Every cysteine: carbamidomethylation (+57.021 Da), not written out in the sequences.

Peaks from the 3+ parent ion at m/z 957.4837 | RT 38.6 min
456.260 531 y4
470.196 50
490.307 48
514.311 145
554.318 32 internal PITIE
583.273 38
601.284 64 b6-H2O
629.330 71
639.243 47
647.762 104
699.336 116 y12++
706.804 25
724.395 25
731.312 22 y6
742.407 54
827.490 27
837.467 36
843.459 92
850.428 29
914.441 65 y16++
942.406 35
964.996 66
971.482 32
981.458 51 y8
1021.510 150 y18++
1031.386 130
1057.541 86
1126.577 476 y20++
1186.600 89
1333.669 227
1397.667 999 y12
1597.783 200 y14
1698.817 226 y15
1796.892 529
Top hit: ISTDTTPITIETSLPFTAHLCDPPSR
Reliability: fairly high
Molecular formula: C125H200N32O43S; Precursor error: +4.4 ppm; Explained intensity: 60%; Bond coverage: 9 of 25; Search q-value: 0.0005; Observed mass: 2869.429 Da; Specificity: one end was not made by the enzyme; Residues the ladder does not order: I1-T6, P7-I8, T9-I10, S13-L14, P15-A18, H19-L20, C21-D22, P23-R26

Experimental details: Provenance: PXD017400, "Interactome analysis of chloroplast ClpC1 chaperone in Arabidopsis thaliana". The sample was sourced from Arabidopsis thaliana. Conditions of this sample: material: rosette leaf, StrepTactin affinity eluate. Digestion was done with trypsin. The instrument in this experiment was Q Exactive.